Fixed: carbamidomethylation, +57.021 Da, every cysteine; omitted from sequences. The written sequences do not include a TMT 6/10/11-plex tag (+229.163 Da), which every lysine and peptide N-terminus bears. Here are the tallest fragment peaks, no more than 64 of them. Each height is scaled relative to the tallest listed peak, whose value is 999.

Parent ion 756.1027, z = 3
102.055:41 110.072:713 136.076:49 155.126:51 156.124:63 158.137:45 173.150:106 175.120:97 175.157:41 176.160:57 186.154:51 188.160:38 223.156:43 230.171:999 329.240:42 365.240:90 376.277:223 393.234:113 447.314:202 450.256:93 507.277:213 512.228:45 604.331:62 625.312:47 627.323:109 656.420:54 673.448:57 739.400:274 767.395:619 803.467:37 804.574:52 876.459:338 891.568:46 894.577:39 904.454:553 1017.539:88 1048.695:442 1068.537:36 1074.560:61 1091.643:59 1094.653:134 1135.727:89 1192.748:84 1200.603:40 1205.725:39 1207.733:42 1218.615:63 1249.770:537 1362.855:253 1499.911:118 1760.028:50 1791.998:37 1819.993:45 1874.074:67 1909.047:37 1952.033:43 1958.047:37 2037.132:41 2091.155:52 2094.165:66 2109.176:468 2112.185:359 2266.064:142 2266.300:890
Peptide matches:
1. YGGPYHIGGSPFKAK	firm, 99%
Mods: only the fixed ones; Precursor mass error: -0.7 ppm; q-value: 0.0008; Protein: Filamin-A (FLNA, P21333); Species: Homo sapiens; Order not fixed by the main ion series: P11-F12
Marked peaks: immonium H at 110.072, immonium Y at 136.076, whole tag at 230.171, a1 at 365.240, y1 at 376.277, b1 at 393.234, y2 at 447.314, b2 at 450.256, b3 at 507.277, b4 at 604.331, int. PYHIGG at 625.312, a5 at 739.400, b5 at 767.395, y3 at 804.574, a6 at 876.459, b6 at 904.454, b7 at 1017.539, y5 at 1048.695, b8 at 1074.560, y6 at 1135.727, y7 at 1192.748, b10-H2O at 1200.603, b10 at 1218.615, y8 at 1249.770, y9 at 1362.855, y10 at 1499.911, y12 at 1760.028, a13 at 1791.998, b13 at 1819.993, y14 at 1874.074, p at 2266.300

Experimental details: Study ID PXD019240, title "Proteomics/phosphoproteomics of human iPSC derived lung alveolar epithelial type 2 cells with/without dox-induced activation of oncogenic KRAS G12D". The material is from Homo sapiens. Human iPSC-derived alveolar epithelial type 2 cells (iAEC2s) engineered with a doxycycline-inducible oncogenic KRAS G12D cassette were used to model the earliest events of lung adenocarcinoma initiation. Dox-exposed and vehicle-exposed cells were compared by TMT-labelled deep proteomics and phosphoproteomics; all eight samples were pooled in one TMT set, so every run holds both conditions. Recorded for this sample: strain: iPSC line with NKX2-1 GFP and SFTPC tdTomato reporters; material: iPSC-derived alveolar epithelial type 2 cells; genotype: doxycycline-inducible KRAS G12D in AAVS1; extract: whole proteome; tmt mix: doxycycline vs vehicle. The digesting enzyme was trypsin. Mass spectrometer: Q Exactive HF-X. Peaks come from MaxQuant's processed lists, in which most multiply charged fragments are given as 1+.